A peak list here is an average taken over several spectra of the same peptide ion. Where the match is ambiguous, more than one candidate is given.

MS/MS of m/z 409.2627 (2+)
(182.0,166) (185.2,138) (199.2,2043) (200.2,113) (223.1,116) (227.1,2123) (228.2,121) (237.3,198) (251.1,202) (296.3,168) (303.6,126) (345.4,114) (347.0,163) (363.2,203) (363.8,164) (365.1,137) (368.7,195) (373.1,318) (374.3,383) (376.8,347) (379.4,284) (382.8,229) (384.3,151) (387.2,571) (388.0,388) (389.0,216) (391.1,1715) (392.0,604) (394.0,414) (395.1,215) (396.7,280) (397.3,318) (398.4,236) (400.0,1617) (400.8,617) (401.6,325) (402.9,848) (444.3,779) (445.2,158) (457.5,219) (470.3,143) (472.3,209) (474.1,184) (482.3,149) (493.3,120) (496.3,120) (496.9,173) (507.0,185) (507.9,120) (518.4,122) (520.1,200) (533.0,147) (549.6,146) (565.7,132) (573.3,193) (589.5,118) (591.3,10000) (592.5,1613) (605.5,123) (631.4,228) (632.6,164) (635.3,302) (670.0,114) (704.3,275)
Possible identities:
* LLFPSIK (prob. 0.50)
* LLFPISK (prob. 0.35)
* something unlisted (prob. 0.15)
Fragment ions for the first candidate: 444.3 y4; 591.3 y5; 704.3 y6; 227.1 b2; 374.3 b3; 199.2 a2; 400.0 prec-H2O++; 445.2 y4 13C

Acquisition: Material from Schizosaccharomyces pombe was analysed. Ions fragmented via CID. Fragment masses are of low resolution, good to about 0.5 m/z.